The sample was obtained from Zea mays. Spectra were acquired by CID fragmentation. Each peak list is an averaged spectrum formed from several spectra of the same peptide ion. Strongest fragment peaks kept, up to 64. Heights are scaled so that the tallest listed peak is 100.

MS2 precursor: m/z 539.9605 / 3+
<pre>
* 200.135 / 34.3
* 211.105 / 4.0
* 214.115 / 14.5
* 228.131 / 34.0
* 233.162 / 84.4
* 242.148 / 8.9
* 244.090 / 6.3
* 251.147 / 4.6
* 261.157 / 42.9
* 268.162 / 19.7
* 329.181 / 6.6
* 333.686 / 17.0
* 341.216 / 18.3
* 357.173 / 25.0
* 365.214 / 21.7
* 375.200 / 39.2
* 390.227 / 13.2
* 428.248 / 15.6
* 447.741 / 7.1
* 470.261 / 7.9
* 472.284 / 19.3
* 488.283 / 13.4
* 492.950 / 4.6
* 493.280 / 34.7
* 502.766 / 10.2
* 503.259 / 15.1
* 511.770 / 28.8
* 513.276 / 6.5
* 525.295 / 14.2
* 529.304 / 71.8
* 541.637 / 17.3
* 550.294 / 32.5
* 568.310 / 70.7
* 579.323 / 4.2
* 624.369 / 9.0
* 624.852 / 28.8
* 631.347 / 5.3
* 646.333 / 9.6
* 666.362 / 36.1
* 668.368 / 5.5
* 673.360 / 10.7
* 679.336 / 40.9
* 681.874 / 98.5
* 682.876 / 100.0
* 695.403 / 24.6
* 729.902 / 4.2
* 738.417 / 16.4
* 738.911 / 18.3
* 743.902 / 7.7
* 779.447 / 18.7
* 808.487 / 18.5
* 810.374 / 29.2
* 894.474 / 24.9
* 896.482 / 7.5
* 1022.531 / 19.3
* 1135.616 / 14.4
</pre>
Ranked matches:
- VNLTPVALMEGGAFAK (99%)
Modified residues: none
Formula: C73H120N18O21S
Explained intensity: 25%
Bond coverage: 11 of 15
Fragment assignments:
<pre>
* 200.135 / 34.3 (y2-H2O+)
* 211.105 / 4.0 (?)
* 214.115 / 14.5 (b2+)
* 228.131 / 34.0 (?)
* 233.162 / 84.4 (?)
* 242.148 / 8.9 (?)
* 244.090 / 6.3 (int. EGG)
* 251.147 / 4.6 (?)
* 261.157 / 42.9 (?)
* 268.162 / 19.7 (int. PVA)
* 329.181 / 6.6 (int. NLT)
* 333.686 / 17.0 (?)
* 341.216 / 18.3 (?)
* 357.173 / 25.0 (?)
* 365.214 / 21.7 (y3+)
* 375.200 / 39.2 (?)
* 390.227 / 13.2 (?)
* 428.248 / 15.6 (b4+)
* 447.741 / 7.1 (?)
* 470.261 / 7.9 (?)
* 472.284 / 19.3 (?)
* 488.283 / 13.4 (?)
* 492.950 / 4.6 (?)
* 493.280 / 34.7 (y5+)
* 502.766 / 10.2 (?)
* 503.259 / 15.1 (?)
* 511.770 / 28.8 (?)
* 513.276 / 6.5 (?)
* 525.295 / 14.2 (b5+)
* 529.304 / 71.8 (?)
* 541.637 / 17.3 (?)
* 550.294 / 32.5 (y6+)
* 568.310 / 70.7 (?)
* 579.323 / 4.2 (?)
* 624.369 / 9.0 (b6+)
* 624.852 / 28.8 (?)
* 631.347 / 5.3 (?)
* 646.333 / 9.6 (y13++)
* 666.362 / 36.1 (?)
* 668.368 / 5.5 (?)
* 673.360 / 10.7 (?)
* 679.336 / 40.9 (y7+)
* 681.874 / 98.5 (?)
* 682.876 / 100.0 (?)
* 695.403 / 24.6 (b7+)
* 729.902 / 4.2 (?)
* 738.417 / 16.4 (?)
* 738.911 / 18.3 (?)
* 743.902 / 7.7 (?)
* 779.447 / 18.7 (?)
* 808.487 / 18.5 (b8+)
* 810.374 / 29.2 (y8+)
* 894.474 / 24.9 (?)
* 896.482 / 7.5 (?)
* 1022.531 / 19.3 (?)
* 1135.616 / 14.4 (?)
</pre>